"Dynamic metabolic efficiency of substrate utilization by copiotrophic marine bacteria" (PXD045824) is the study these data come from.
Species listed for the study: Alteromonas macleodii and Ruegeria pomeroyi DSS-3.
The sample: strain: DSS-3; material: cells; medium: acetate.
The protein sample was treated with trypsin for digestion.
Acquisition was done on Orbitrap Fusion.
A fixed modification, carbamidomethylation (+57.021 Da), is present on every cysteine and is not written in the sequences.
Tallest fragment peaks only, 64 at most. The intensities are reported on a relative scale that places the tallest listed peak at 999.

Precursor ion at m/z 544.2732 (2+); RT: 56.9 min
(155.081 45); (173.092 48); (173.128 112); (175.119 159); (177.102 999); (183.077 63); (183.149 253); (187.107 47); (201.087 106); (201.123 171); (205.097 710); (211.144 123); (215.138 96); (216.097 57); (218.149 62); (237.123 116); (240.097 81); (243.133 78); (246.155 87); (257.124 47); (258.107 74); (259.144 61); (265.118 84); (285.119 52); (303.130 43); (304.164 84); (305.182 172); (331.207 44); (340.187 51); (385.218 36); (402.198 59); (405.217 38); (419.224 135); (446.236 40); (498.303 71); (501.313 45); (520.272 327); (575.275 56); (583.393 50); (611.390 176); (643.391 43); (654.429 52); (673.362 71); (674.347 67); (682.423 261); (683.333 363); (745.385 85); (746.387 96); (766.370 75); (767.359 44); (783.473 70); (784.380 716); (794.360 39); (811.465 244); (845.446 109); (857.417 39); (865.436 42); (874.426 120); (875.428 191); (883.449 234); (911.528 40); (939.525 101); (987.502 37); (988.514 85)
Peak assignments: [(177.102, "a2"), (201.123, "y2-NH3"), (205.097, "b2"), (216.097, "int(TN)"), (218.149, "y2"), (237.123, "int(TY-CO)"), (265.118, "int(TY)"), (285.119, "int(TNS-H2O)"), (303.130, "int(TNS)"), (304.164, "b3"), (305.182, "y3"), (402.198, "y4-NH3"), (419.224, "y4"), (520.272, "y5"), (683.333, "y6"), (766.370, "y7-H2O"), (767.359, "y7-NH3"), (784.380, "y7"), (865.436, "y8-H2O"), (883.449, "y8")]
Call: GFVTYTNSAK (99%)
Molecular formula: C49H74N12O16
Theoretical neutral mass: 1086.5346 Da
Precursor error: -2.5 ppm
Protein match: Competence/damage-inducible protein CinA domain protein (SPO2092, Q5LRN3)
Protein positions: 45-54
Measured neutral mass: 1086.532 Da